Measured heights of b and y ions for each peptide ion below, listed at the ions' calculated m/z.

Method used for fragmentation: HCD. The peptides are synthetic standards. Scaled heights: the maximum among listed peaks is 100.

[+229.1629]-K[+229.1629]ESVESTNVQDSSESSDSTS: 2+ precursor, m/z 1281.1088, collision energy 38
> 207.10[7%] y2
> 587.43[35%] b1
> 716.47[28%] b2
> 780.94[44%] b10²⁺
> 803.50[25%] b3
> 838.45[100%] b11²⁺
> 881.96[20%] b12²⁺
> 902.57[27%] b4
> 925.48[12%] b13²⁺
> 990.00[14%] b14²⁺
> 1031.61[48%] b5
> 1118.65[20%] b6
> 1134.55[5%] b17²⁺
> 1219.69[10%] b7
> 1333.74[64%] b8
> 1432.80[23%] b9
> 1675.89[5%] b11

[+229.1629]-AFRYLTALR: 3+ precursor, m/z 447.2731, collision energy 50
> 175.12[100%] y1
> 288.20[9%] y2
> 301.21[81%] b1
> 302.69[31%] b3²⁺
> 359.24[12%] y3
> 384.22[4%] b4²⁺
> 440.77[2%] b5²⁺
> 448.28[28%] b2
> 460.29[18%] y4
> 573.37[9%] y5
> 604.38[1%] b3
> 736.44[6%] y6

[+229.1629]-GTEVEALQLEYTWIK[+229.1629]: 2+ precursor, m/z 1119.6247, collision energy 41
> 287.19[16%] b1
> 376.28[86%] y1
> 388.24[19%] b2
> 489.36[37%] y2
> 517.28[93%] b3
> 616.35[48%] b4
> 675.44[33%] y3
> 745.39[100%] b5
> 776.49[18%] y4
> 816.43[92%] b6
> 929.51[39%] b7
> 939.55[10%] y5
> 1057.57[35%] b8
> 1068.59[6%] y6
> 1170.66[11%] b9
> 1181.68[3%] y7
> 1299.70[9%] b10

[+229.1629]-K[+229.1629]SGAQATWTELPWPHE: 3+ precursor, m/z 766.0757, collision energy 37
> 148.06[1%] y1
> 285.12[68%] y2
> 294.22[3%] b1²⁺
> 337.73[1%] b2²⁺
> 366.24[2%] b3²⁺
> 382.17[100%] y3
> 401.76[7%] b4²⁺
> 465.79[30%] b5²⁺
> 501.31[32%] b6²⁺
> 551.83[67%] b7²⁺
> 568.25[4%] y4
> 587.43[8%] b1
> 644.87[26%] b8²⁺
> 665.30[7%] y5
> 695.40[38%] b9²⁺
> 731.48[2%] b3
> 759.92[91%] b10²⁺
> 778.39[2%] y6
> 816.46[21%] b11²⁺
> 864.99[1%] b12²⁺
> 930.58[6%] b5
> 1001.61[6%] b6
> 1008.48[1%] y8
> 1102.66[8%] b7
> 1288.74[2%] b8
> 1389.79[1%] b9
> 1518.83[3%] b10
> 1631.92[1%] b11

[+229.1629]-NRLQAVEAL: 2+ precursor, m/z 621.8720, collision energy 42
> 132.10[41%] y1
> 203.14[24%] y2
> 332.18[1%] y3
> 344.21[5%] b1
> 371.23[44%] b4²⁺
> 406.75[58%] b5²⁺
> 456.28[51%] b6²⁺
> 500.31[8%] b2
> 520.81[100%] b7²⁺
> 556.32[15%] b8²⁺
> 613.40[11%] b3
> 741.46[10%] b4
> 812.49[18%] b5
> 899.53[2%] y8
> 911.56[7%] b6
> 1040.60[11%] b7

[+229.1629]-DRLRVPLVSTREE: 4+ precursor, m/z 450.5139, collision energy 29
> 148.06[6%] y1
> 251.15[8%] b2²⁺
> 257.50[6%] b4³⁺
> 290.52[2%] b5³⁺
> 311.15[3%] y5²⁺
> 322.87[12%] b6³⁺
> 345.20[17%] b1
> 360.57[35%] b7³⁺
> 360.68[2%] y6²⁺
> 385.75[9%] b4²⁺
> 393.59[38%] b8³⁺
> 422.60[12%] b9³⁺
> 433.20[6%] y3
> 435.28[2%] b5²⁺
> 456.28[8%] b10³⁺
> 483.81[7%] b6²⁺
> 485.62[24%] y12³⁺
> 534.25[19%] y4
> 540.35[42%] b7²⁺
> 589.88[6%] b8²⁺
> 621.28[100%] y5
> 649.88[10%] y11²⁺
> 720.35[29%] y6
> 833.44[3%] y7
> 930.49[4%] y8